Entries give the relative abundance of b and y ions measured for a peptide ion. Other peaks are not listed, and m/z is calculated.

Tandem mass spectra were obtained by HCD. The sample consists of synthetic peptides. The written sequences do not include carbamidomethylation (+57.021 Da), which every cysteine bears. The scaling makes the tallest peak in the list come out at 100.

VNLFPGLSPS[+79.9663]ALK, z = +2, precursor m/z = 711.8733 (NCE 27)
{147.113, 2} = y_1
{214.119, 56} = b_2
{260.197, 1} = y_2
{327.203, 84} = b_3
{474.271, 14} = b_4
{475.241, 9} = y_9^2+
{548.776, 4} = y_10^2+
{595.285, 5} = y_5
{682.317, 6} = y_6
{741.429, 2} = b_7
{795.401, 2} = y_7
{949.475, 100} = y_9
{1096.544, 12} = y_10
{1209.628, 4} = y_11

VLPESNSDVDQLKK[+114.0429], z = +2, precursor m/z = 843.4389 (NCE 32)
{213.160, 7} = b_2
{261.156, 26} = y_1
{389.251, 34} = y_2
{502.335, 13} = y_3
{624.315, 2} = y_10^2+
{630.393, 13} = y_4
{688.836, 2} = y_11^2+
{737.363, 100} = y_12^2+
{745.420, 19} = y_5
{793.905, 7} = y_13^2+
{844.489, 15} = y_6
{959.516, 13} = y_7
{1046.548, 16} = y_8
{1160.591, 9} = y_9
{1247.623, 36} = y_10
{1376.665, 12} = y_11
{1473.718, 24} = y_12

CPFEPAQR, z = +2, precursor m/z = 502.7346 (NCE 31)
{175.119, 9} = y_1
{236.137, 7} = y_4^2+
{258.091, 6} = b_2
{374.215, 2} = y_3
{405.159, 24} = b_3
{422.719, 28} = y_7^2+
{471.267, 100} = y_4
{534.202, 9} = b_4
{600.310, 32} = y_5
{747.378, 55} = y_6
{844.431, 15} = y_7

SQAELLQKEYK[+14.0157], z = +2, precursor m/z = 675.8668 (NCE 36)
{161.128, 14} = y_1
{216.098, 100} = b_2
{287.135, 39} = b_3
{324.192, 64} = y_2
{411.740, 3} = y_6^2+
{416.178, 17} = b_4
{453.234, 18} = y_3
{468.282, 8} = y_7^2+
{529.262, 7} = b_5
{532.803, 5} = y_8^2+
{568.322, 14} = y_9^2+
{581.329, 33} = y_4
{642.346, 1} = b_6
{709.388, 38} = y_5
{822.472, 62} = y_6
{935.556, 49} = y_7
{1027.542, 5} = b_9
{1064.599, 41} = y_8
{1135.636, 77} = y_9

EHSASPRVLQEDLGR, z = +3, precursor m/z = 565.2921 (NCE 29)
{175.119, 2} = y_1
{267.109, 20} = b_2
{345.224, 11} = y_3
{354.141, 2} = b_3
{460.251, 2} = y_4
{553.291, 30} = b_10^2+
{589.294, 2} = y_5
{591.833, 11} = y_10^2+
{635.349, 13} = y_11^2+
{670.868, 23} = y_12^2+
{714.384, 100} = y_13^2+
{717.353, 3} = y_6
{830.437, 1} = y_7

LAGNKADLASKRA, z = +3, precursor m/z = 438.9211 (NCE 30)
{185.128, 15} = b_2
{231.145, 4} = y_4^2+
{246.156, 3} = y_2
{266.664, 4} = y_5^2+
{323.206, 13} = y_6^2+
{374.251, 3} = y_3
{380.719, 1} = y_7^2+
{416.238, 3} = y_8^2+
{461.283, 26} = y_4
{480.285, 13} = y_9^2+
{532.320, 23} = y_5
{537.307, 6} = y_10^2+
{555.325, 1} = b_6
{565.817, 70} = y_11^2+
{601.336, 100} = y_12^2+
{645.404, 11} = y_6
{670.352, 14} = b_7
{760.431, 22} = y_7
{783.436, 3} = b_8
{831.468, 28} = y_8
{959.563, 2} = y_9

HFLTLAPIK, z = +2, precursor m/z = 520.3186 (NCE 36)
{147.113, 56} = y_1
{260.197, 15} = y_2
{285.135, 78} = b_2
{342.197, 4} = b_6^2+
{357.250, 100} = y_3
{398.219, 11} = b_3
{428.287, 24} = y_4
{499.266, 15} = b_4
{541.371, 6} = y_5
{612.350, 28} = b_5
{642.419, 11} = y_6
{683.388, 67} = b_6
{755.503, 23} = y_7
{780.440, 2} = b_7
{902.571, 14} = y_8

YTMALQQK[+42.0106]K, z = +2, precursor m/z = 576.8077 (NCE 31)
{147.113, 24} = y_1
{265.118, 44} = b_2
{317.218, 57} = y_2
{343.713, 4} = y_5^2+
{396.159, 5} = b_3
{444.752, 8} = y_7^2+
{445.277, 26} = y_3
{467.196, 8} = b_4
{495.276, 3} = y_8^2+
{573.336, 29} = y_4
{686.420, 73} = y_5
{757.457, 78} = y_6
{888.497, 100} = y_7
{989.545, 29} = y_8

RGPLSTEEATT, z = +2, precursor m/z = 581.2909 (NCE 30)
{120.066, 42} = y_1
{221.113, 52} = y_2
{371.198, 6} = b_7^2+
{424.267, 13} = b_4
{435.719, 18} = b_8^2+
{471.238, 12} = b_9^2+
{511.299, 12} = b_5
{521.762, 29} = b_10^2+
{612.346, 16} = b_6
{741.389, 37} = b_7
{870.432, 70} = b_8
{941.469, 100} = b_9
{1042.516, 23} = b_10

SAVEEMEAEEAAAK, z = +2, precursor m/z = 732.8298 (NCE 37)
{147.113, 36} = y_1
{159.076, 100} = b_2
{218.150, 30} = y_2
{258.145, 51} = b_3
{289.187, 37} = y_3
{360.224, 56} = y_4
{387.187, 16} = b_4
{489.267, 33} = y_5
{516.230, 7} = b_5
{618.309, 30} = y_6
{689.346, 50} = y_7
{818.389, 41} = y_8
{949.430, 41} = y_9
{1078.472, 25} = y_10
{1207.515, 26} = y_11
{1306.583, 3} = y_12

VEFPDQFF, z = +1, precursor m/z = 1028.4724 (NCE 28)
{166.086, 7} = y_1
{229.118, 15} = b_2
{313.155, 9} = y_2
{376.187, 9} = b_3
{441.213, 9} = y_3
{653.293, 100} = y_5
{716.325, 20} = b_6
{800.361, 52} = y_6
{863.393, 15} = b_7

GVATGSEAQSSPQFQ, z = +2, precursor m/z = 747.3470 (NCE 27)
{147.076, 75} = y_1
{157.097, 10} = b_2
{228.134, 12} = b_3
{294.145, 65} = y_2
{329.182, 8} = b_4
{473.235, 3} = b_6
{519.256, 100} = y_4
{602.278, 6} = b_7
{606.288, 19} = y_5
{673.315, 10} = b_8
{693.320, 10} = y_6
{801.374, 14} = b_9
{821.379, 7} = y_7
{888.406, 9} = b_10
{892.416, 5} = y_8
{975.438, 23} = b_11
{1165.512, 4} = y_11
{1200.549, 21} = b_13
{1347.618, 9} = b_14